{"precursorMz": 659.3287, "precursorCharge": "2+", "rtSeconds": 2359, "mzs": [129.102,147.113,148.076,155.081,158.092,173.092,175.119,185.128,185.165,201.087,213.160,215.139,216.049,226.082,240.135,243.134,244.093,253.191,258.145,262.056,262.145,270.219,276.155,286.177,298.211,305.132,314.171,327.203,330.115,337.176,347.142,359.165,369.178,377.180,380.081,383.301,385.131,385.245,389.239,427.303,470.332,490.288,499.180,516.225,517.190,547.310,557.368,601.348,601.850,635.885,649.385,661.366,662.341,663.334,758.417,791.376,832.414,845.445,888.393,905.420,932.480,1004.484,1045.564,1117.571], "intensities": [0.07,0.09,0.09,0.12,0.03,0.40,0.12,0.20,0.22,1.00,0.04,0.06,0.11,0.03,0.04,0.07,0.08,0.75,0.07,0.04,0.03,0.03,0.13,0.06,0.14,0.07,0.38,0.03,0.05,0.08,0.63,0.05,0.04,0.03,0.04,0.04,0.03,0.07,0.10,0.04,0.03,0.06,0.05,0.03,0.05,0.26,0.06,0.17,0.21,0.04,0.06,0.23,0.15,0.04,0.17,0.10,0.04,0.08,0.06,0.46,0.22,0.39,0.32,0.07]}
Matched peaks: 129.102 -> y1-H2O | 147.113 -> y1 | 173.092 -> a2 | 185.165 -> int(IV-CO) | 201.087 -> b2 | 213.160 -> int(IV) | 215.139 -> int(TI) | 226.082 -> int(NE-H2O) | 243.134 -> int(EI) | 244.093 -> int(NE) | 258.145 -> y2-H2O | 276.155 -> y2 | 286.177 -> a3 | 314.171 -> b3 | 327.203 -> int(IVN) | 389.239 -> y3 | 490.288 -> y4 | 547.310 -> y5 | 662.341 -> y6 | 791.376 -> y7 | 888.393 -> y8-NH3 | 905.420 -> y8 | 1004.484 -> y9 | 1117.571 -> y10
Top hit: AEIVNEDGTIEK
Chance of being right: 0.99
Mods: none | Calculated monoisotopic mass: 1316.6460 Da | Precursor error: -2.4 ppm | Share of listed intensity explained: 48% | Cleavages seen: 10 of 11 | Specificity: one end was not made by the enzyme | Residues the ladder does not order: A1-E2

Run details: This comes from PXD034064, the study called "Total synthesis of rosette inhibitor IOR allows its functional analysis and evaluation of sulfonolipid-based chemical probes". Proteins were cut into peptides with trypsin.